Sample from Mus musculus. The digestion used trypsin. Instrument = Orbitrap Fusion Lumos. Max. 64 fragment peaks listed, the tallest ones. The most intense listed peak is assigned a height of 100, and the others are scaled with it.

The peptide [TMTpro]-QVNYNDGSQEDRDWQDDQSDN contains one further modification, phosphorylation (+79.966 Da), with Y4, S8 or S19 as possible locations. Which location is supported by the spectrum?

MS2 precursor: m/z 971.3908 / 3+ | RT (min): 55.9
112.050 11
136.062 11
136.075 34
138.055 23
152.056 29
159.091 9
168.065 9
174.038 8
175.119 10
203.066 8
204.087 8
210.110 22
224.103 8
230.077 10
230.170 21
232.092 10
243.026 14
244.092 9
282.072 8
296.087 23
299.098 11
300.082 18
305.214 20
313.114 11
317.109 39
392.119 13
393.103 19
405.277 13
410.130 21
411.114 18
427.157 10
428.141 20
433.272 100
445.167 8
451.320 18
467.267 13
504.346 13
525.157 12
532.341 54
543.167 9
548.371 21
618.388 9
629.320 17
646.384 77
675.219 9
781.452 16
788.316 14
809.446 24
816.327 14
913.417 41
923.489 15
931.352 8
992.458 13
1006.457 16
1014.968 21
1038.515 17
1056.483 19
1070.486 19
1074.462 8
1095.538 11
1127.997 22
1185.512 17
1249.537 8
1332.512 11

Site: S19. Peptide: [TMTpro]-QVNYNDGSQEDRDWQDDQS[Phospho]DN. Ion(s) b_13²⁺ at 913.417, b_15²⁺ at 1070.486 and b_16²⁺ at 1127.997: match for S19, no match for S8. b_4 at 809.446, b_13²⁺ at 913.417 and b_16²⁺ at 1127.997 can be matched with the modification on S19, but not with it on Y4.

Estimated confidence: high, 99%
Annotated peaks:
b_1 433.272
b_3 646.384
b_2 532.341
b_13²⁺ 913.417
y_3-H3PO4 317.109
Y immonium 136.075
b_4 809.446
b_16²⁺ 1127.997
whole tag 305.214
b_15²⁺ 1070.486
b_6 1038.515
b_17²⁺ 1185.512
b_14²⁺ 1006.457
a_4 781.452
b_5 923.489
a_2 504.346
a_1 405.277
b_7 1095.538
y_2-H2O 230.077
y_6-H3PO4 675.219
a_3 618.388
internal QD 244.092
W immonium 159.091
y_4-H3PO4 445.167
b_18²⁺ 1249.537